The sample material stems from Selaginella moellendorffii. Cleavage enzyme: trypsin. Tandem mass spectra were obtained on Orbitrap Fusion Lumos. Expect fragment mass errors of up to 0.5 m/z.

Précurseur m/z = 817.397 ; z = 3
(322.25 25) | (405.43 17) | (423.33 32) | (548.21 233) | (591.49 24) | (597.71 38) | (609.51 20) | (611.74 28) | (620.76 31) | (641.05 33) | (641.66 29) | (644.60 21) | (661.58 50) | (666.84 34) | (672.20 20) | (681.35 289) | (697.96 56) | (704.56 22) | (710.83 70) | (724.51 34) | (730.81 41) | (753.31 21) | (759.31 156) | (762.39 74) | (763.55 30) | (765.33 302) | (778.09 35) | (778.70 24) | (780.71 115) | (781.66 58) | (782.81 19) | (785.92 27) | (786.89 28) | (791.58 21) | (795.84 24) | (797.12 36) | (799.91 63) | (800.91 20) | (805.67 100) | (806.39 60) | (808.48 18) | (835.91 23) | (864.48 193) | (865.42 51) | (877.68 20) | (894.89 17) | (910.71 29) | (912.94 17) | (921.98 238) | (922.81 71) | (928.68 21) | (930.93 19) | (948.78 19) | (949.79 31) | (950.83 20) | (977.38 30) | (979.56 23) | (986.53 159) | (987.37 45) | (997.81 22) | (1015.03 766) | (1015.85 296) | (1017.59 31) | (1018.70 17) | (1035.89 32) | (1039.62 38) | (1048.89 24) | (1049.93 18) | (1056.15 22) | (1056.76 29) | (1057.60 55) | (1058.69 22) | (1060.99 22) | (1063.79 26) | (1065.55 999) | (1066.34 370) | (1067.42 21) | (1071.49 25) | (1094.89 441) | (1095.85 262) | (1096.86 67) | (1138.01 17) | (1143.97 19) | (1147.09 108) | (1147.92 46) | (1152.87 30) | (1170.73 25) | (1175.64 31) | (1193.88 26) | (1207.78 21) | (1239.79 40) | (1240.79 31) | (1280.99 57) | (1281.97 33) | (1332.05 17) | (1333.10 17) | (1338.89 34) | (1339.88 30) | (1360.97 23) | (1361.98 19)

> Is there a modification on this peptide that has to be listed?
No.

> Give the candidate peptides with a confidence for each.
#1 TGYTGEDGFEISVPSEHALELAK	99%

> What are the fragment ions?
  322.25 b(3)
  423.33 b(4)
  548.21 y(10)++
  591.49 b(6)-H2O
  597.71 y(11)++
  641.05 y(12)++
  644.60 y(6)
  724.51 b(7)
  928.68 b(9)
  997.81 y(9)
  1039.62 b(10)-H2O
  1057.60 b(10)
  1058.69 b(10) 13C
  1094.89 y(10)
  1095.85 y(10) 13C
  1170.73 b(11)
  1193.88 y(11)
  1280.99 y(12)
  1281.97 y(12) 13C

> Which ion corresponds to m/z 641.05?
The ion at m/z 641.05 is y(12)++, corresponding to the last 12 residues (SVPSEHALELAK), charge 2+.

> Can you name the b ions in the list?
b3, b4, b7, b9, b10 and b11.

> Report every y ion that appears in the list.
y6, y9, y10, y11 and y12.

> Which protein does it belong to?
Aminomethyltransferase (SELMODRAFT_272095, D8T2P9), residues 227 to 249.